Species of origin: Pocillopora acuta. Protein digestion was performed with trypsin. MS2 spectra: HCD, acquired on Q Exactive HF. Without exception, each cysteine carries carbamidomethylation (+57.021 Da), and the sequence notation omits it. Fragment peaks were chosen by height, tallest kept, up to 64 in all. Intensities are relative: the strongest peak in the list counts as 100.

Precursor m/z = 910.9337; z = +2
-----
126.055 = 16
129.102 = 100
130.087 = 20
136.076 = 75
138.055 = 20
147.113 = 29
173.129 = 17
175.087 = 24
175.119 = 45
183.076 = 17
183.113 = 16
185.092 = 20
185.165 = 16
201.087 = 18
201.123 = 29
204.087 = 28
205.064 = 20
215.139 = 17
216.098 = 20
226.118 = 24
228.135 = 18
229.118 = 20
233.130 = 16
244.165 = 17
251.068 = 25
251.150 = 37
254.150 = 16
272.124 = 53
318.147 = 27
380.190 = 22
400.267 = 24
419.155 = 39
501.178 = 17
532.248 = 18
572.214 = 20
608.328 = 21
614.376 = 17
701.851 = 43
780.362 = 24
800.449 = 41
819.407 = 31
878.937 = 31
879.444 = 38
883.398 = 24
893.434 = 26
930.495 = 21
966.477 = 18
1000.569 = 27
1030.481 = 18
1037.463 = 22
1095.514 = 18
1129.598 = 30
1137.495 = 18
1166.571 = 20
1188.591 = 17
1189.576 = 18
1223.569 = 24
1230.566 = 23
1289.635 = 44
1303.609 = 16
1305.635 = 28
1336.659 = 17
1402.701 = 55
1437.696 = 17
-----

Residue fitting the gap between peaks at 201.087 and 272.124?
Taking the difference yields 71.037, in agreement with alanine (A), residue mass 71.037.

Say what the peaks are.
129.102: y(1)-H2O, 130.087: y(1)-NH3, 147.113: y(1), 183.076: b(2)-H2O, 201.087: b(2), 244.165: y(2), 272.124: b(3), 400.267: y(3), 419.155: b(4), 532.248: b(5), 701.851: y(11)^2, 780.362: b(13)-H2O^2, 800.449: y(6), 878.937: parent-CH4SO^2, 879.444: parent-CH4SO^2 iso1, 1000.569: y(8), 1129.598: y(9), 1289.635: y(10), 1402.701: y(11)

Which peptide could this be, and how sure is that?
[+42.0106]-SAAM[+15.9949]LCESIWVDRPK, 99%

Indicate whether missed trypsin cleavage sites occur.
None were missed.